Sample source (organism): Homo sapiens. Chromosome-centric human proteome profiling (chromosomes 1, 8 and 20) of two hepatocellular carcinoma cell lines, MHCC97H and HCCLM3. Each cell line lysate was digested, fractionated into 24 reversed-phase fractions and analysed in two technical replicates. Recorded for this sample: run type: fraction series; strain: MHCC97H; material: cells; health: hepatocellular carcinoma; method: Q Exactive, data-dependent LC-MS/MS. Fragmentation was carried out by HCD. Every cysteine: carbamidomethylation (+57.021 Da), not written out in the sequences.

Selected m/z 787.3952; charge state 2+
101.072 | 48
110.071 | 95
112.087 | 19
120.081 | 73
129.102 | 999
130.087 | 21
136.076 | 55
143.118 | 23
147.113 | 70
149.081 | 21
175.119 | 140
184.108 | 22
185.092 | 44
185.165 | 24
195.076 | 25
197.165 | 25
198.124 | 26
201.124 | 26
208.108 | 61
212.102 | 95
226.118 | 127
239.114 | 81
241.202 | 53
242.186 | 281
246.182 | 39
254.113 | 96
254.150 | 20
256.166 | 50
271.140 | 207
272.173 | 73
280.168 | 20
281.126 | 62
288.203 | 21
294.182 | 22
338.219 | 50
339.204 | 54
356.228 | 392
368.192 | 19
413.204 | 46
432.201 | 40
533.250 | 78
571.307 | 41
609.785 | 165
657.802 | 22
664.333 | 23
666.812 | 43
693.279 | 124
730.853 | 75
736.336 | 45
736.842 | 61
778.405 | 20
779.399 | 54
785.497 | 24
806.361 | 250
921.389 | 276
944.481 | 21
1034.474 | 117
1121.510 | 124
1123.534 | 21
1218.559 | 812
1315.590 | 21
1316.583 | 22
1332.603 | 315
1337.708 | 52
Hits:
* IKNPSIDLCTCPR 0.99
Modifications: only the fixed ones; Bonds covered: 12 of 12; Protein match: Putative ATP-dependent RNA helicase DHX57 (DHX57, Q6P158); Position in protein: 1359-1371; Organism: Homo sapiens; Neutral mass: 1572.776 Da; Order not fixed by the main ion series: none
Ion assignments: y1 (175.119), y2 (272.173), y3 (432.201), y4 (533.250), y5 (693.279), y6 (806.361), y7 (921.389), y8 (1034.474), y9 (1121.510), y10 (1218.559), y10^2 (609.785), y11 (1332.603), y11^2 (666.812), y12^2 (730.853), b2 (242.186), b3 (356.228), y11-17 (1315.590), y11-18^2 (657.802), b3-18 (338.219), b3-17 (339.204), internal NP-28 (184.108), internal PS (185.092), internal SI (201.124), internal NP (212.102), internal PSID (413.204), imm(R-17) (112.087), y11-17 13C (1316.583)